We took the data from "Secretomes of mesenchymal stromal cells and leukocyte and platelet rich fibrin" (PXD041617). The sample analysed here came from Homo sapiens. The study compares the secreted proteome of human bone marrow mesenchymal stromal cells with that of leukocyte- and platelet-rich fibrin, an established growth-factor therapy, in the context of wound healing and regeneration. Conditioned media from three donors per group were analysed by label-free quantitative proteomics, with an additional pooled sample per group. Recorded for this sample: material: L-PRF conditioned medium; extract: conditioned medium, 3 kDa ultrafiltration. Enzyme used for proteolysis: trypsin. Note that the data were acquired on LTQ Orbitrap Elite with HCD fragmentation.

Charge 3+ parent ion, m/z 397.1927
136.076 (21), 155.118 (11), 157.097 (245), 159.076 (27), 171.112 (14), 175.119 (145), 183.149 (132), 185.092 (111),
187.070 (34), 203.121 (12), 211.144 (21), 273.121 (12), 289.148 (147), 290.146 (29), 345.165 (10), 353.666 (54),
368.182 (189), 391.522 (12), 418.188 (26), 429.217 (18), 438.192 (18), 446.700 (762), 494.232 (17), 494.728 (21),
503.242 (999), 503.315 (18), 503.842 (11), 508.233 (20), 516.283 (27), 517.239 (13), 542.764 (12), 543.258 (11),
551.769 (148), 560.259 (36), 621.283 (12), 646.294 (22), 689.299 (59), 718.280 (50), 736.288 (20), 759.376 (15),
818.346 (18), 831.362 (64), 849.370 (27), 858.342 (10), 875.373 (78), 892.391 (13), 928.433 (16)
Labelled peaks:
mz,ion
175.12,y1 +R
290.15,y2 +D
289.15,y4^2 +MR
353.67,y5^2 +E
418.19,y6^2 +E
892.39,y7 +G
446.70,y7^2
503.24,y8^2 +L
551.77,y9^2 +P
368.18,y9^3
185.09,b2 +SP
508.23,b9^2
273.12,y2-NH3
429.22,y3-NH3
560.26,y4-NH3
689.30,y5-NH3
818.35,y6-NH3
875.37,y7-NH3
438.19,y7-NH3^2
494.23,y8-H2O^2
494.73,y8-NH3^2
542.76,y9-H2O^2
543.26,y9-NH3^2
157.10,a2
159.08,internal-GE-CO
171.11,internal-LG
183.15,internal-PL-CO
187.07,internal-GE
211.14,internal-PL
Top candidate: SPLGEEMRDR
Chance of being right: 99%
Modified residues: none
Error: +0.5 ppm
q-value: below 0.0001
Protein's organism: Homo sapiens
Observed mass: 1188.556 Da
Cleavage: one end was not made by the enzyme